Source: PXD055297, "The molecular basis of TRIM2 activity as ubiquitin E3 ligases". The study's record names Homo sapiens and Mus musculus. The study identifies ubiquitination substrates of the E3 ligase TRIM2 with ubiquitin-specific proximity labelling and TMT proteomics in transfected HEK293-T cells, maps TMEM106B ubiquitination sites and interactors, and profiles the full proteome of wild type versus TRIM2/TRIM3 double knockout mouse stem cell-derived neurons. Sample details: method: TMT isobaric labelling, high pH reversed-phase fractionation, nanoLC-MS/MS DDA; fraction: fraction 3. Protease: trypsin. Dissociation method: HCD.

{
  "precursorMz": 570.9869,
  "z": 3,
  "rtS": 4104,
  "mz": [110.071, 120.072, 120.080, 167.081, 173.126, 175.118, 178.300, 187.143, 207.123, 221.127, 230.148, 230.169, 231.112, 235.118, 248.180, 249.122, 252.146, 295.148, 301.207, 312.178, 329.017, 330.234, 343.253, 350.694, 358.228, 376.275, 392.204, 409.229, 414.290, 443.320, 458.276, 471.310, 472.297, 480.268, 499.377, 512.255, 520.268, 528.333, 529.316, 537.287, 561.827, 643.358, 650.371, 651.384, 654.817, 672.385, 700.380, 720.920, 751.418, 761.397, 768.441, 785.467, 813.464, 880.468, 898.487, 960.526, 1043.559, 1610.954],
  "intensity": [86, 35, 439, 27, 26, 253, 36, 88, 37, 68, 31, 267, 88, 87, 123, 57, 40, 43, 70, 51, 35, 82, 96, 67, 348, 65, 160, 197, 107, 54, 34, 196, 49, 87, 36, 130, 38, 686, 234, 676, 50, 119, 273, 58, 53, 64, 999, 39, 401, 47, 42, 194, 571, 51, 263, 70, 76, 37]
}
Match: [+229.1629]-ALDNGLFTLGAPHR (very high, 99%)
Formula: C74[13C]4H124N21[15N]O21; Calculated monoisotopic mass: 1709.9416 Da; Bonds covered: 13 of 13; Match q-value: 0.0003; Organism: Mus musculus; Neutral mass: 1709.939 Da; Cleavage: one end was not made by the enzyme; Order not shown by the fragments: none
Peak labels:
b5	700.380
y5	537.287
b6	813.464
imm F	120.080
y7	751.418
y6	650.371
intact tag	230.169
y8	898.487
y1	175.118
b3	529.316
y3	409.229
a6	785.467
y3-NH3	392.204
b4	643.358
b2	414.290
int(FT-H2O)	231.112
y4	480.268
int(PH)	235.118
imm H	110.071
b1	301.207
b7	960.526
int(FT-CO)	221.127
a5	672.385
int(FT)	249.122
y8-H2O	880.468
y2	312.178
y2-NH3	295.148
int(PH-CO)	207.123